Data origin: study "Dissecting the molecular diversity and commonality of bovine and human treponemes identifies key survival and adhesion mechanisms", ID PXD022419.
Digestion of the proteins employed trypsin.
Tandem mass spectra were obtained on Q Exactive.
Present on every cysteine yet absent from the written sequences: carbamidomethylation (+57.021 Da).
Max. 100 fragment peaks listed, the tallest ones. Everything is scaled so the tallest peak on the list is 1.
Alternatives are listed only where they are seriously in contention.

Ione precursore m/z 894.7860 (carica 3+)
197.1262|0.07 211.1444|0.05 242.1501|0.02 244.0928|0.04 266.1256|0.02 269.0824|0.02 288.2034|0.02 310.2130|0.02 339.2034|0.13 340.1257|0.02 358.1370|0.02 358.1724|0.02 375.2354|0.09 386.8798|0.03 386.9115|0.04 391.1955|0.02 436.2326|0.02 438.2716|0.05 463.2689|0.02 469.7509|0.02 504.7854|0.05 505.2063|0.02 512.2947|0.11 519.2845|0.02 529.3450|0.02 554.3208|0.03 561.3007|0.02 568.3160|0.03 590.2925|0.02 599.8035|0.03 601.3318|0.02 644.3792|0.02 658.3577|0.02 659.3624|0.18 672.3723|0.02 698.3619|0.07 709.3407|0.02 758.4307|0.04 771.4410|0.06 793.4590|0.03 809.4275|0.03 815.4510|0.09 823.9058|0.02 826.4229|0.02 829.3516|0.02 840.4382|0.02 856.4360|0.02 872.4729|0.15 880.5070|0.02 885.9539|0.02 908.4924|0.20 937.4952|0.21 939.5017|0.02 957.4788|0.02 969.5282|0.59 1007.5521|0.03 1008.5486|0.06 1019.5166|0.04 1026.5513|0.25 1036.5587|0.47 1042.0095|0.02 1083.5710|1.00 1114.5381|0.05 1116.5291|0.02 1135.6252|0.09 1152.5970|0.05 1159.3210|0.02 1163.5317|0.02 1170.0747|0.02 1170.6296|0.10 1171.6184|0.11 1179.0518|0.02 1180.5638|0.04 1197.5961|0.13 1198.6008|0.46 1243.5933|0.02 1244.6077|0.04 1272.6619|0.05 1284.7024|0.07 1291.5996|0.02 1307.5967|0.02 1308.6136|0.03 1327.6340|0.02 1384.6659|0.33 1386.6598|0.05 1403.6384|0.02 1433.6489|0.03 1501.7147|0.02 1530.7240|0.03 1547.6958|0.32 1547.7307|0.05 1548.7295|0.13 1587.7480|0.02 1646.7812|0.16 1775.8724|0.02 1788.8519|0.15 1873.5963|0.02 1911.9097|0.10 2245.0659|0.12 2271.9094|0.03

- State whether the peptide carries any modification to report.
  Yes - deamidation on N14.

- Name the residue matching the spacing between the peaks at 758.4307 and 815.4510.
  Peak-to-peak difference 57.0203; matches glycine (G), residue mass 57.0215.

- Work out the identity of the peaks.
  y2 = 288.20, y3 = 375.24, y4 = 512.29, y5 = 659.36, y6 = 758.43, y7 = 815.45, y8 = 872.47, y9 = 969.53, y10 = 1026.55, y11 = 1083.57, y12 = 1198.60, y12(2+) = 599.80, y13 = 1327.63, y14 = 1384.67, y15 = 1547.73, y16 = 1646.78, y16(2+) = 823.91, y18 = 1911.91, y21 = 2245.07, b2 = 197.13, b3 = 310.21, b4 = 438.27, b5 = 601.33, b6 = 658.36, b7 = 771.44, b8 = 908.49, b9 = 1036.56, b10 = 1135.63, b10(2+) = 568.32, y10-18 = 1008.55, y21-17(2+) = 1114.54, a8 = 880.51, int(PL) = 211.14, int(LQ) = 242.15, int(HQ) = 266.13, int(PLQ) = 339.20, int(QVY) = 391.20, int(GIHQ) = 436.23, int(PLQYGI) = 672.37

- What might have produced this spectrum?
  VPLQYGIHQVYGEN(deam)GGPGGVFHSLR
Match probability: 99%

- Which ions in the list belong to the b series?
  b2, b3, b4, b5, b6, b7, b8, b9 and b10.

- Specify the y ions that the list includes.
  y2, y3, y4, y5, y6, y7, y8, y9, y10, y11, y12, y13, y14, y15, y16, y18 and y21.